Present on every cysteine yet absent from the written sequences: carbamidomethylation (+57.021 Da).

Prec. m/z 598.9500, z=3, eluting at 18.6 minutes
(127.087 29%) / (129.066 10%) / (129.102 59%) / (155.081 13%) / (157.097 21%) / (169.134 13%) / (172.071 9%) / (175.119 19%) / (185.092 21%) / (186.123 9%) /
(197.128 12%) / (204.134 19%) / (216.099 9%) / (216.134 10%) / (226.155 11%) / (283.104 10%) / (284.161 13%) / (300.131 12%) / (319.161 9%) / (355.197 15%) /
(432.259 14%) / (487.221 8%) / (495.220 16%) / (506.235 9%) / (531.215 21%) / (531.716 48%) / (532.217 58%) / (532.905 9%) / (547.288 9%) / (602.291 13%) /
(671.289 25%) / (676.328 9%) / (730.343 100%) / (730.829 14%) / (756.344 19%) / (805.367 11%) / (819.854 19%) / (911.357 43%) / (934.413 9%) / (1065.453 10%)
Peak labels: 129.102 (y1-18), 911.357 (y8), 671.289 (y12^2), 185.092 (b2), 157.097 (a2), 756.344 (y14^2), 204.134 (y2), 355.197 (b4), 284.161 (b3), 319.161 (y3), 186.123 (y2-18)
Best match: SPVAVSQSKPGCYDN[Deamidated]GK
Match probability: 90%
Competing matches: -
Mods: deamidation on N15
Theoretical neutral mass: 1793.8254 Da
Precursor error: +1.5 ppm
Intensity explained: 32%
Backbone bonds with an ion: 7 of 16
Order not shown by the fragments: S1-P2, S6-K9, P10-D14, G16-K17

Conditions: The sample originates from Homo sapiens. Experimental condition: material: saphenous vein tissue; clinical group: varicose vein; extract: 4 M guanidine hydrochloride extract. Fragmentation used: HCD.